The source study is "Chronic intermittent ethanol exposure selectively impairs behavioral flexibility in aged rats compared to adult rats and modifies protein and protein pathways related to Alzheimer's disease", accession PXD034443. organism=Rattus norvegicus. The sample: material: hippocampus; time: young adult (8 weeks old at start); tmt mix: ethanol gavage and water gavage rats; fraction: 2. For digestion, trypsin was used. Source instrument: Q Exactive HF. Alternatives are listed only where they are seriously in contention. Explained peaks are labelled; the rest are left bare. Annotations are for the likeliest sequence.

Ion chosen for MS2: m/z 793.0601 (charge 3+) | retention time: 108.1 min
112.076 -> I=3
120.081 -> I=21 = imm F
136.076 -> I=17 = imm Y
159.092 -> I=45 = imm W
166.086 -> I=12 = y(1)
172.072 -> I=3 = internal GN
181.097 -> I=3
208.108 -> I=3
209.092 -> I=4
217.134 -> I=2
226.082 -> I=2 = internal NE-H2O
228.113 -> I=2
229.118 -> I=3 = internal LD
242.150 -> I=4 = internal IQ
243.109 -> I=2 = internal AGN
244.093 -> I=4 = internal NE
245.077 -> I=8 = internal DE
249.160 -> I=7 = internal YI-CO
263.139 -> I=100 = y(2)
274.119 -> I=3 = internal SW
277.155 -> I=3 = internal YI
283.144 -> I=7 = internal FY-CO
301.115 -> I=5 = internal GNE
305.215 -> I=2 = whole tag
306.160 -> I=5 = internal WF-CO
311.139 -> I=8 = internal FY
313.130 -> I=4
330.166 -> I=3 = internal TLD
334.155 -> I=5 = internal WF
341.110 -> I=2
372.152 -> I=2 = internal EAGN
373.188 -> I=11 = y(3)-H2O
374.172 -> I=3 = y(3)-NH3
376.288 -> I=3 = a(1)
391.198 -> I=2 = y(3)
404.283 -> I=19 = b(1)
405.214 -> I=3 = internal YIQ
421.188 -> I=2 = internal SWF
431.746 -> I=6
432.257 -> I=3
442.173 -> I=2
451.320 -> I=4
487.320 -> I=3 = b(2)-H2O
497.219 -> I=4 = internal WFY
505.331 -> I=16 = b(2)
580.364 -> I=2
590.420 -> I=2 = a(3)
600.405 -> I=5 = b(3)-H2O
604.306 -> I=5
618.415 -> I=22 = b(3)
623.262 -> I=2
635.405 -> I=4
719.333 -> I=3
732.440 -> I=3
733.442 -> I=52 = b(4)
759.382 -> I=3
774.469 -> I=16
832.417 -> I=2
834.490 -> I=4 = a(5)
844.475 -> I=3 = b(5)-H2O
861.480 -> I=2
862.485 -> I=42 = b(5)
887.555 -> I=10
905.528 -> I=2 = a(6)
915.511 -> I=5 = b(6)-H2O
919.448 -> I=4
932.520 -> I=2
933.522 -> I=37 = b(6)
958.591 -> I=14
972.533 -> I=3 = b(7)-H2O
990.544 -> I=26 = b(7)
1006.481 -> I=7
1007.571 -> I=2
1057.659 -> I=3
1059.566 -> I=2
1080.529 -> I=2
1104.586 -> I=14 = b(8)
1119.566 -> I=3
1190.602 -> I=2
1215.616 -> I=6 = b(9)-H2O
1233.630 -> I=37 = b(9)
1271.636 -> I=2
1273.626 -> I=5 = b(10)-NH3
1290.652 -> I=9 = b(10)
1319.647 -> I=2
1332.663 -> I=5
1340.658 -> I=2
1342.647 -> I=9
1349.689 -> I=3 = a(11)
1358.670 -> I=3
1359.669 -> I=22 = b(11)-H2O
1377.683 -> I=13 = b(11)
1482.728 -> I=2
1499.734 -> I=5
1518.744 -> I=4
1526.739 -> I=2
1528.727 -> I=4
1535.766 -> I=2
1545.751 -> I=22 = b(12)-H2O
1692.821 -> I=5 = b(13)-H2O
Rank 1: [TMTpro]-VTLDEAGNEGSWFYIQPF
Confidence in the match: 99%
Chemical formula: C105[13C]7H158N22[15N]2O33
Precursor error: -0.6 ppm
Share of listed intensity explained: 80%
Backbone bonds with an ion: 14 of 17
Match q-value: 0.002
Protein: Inositol 1,4,5-trisphosphate-gated calcium channel ITPR1 (Itpr1, P29994)
Organism: Rattus norvegicus
Neutral mass: 2376.158 Da
Termini: one end was not made by the enzyme